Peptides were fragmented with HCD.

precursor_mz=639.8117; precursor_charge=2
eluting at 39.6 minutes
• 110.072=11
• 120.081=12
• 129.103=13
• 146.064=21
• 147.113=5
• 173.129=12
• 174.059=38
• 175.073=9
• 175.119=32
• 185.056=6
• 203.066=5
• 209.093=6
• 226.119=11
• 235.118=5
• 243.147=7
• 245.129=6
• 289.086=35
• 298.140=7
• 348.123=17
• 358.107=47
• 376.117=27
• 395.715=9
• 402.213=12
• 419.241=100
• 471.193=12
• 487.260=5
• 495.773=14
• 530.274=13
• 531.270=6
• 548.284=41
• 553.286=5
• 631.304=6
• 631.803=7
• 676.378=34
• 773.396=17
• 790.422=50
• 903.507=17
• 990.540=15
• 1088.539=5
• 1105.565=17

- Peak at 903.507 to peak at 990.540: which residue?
  The separation is 87.033, consistent with serine (S) at residue mass 87.032.

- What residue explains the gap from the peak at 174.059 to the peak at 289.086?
  The observed gap, 115.027, agrees with the residue mass of aspartate (D), 115.027.

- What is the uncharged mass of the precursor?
  1277.609 Da, where the mass equals 2 times (m/z − 1.00728).

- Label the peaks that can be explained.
    419.241 y3
  790.422 y6
  358.107 b3-H2O
  548.284 y4
  174.059 b1
  289.086 b2
  676.378 y5
  175.119 y1
  376.117 b3
  146.064 a1
  903.507 y7
  773.396 y6-NH3
  1105.565 y9
  348.123 a3
  990.540 y8
  495.773 y8²⁺
  530.274 y4-H2O
  471.193 b4-H2O
  402.213 y3-NH3
  120.081 immonium F
  395.715 y6²⁺
  175.073 int DS-CO
  243.147 int NK
  631.803 precursor-NH3²⁺ M+1
  631.304 precursor-NH3²⁺
  185.056 int DS-H2O
  245.129 int PF
  553.286 y9²⁺
  203.066 int DS
  1088.539 y9-NH3
  487.260 y8-NH3²⁺

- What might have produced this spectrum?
  [Acetyl]-MDSLNKEPFR (confidence 0.99)

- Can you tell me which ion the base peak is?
  m/z 419.241, ion y3, the last 3 residues (PFR), charge 1+.

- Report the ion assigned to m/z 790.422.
  What appears at m/z 790.422 is y6, namely the last 6 residues (NKEPFR), charge 1+.

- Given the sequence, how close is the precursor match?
  Calc. m/z 639.8110, error +1.1 ppm.

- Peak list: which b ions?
  b1, b2 and b3.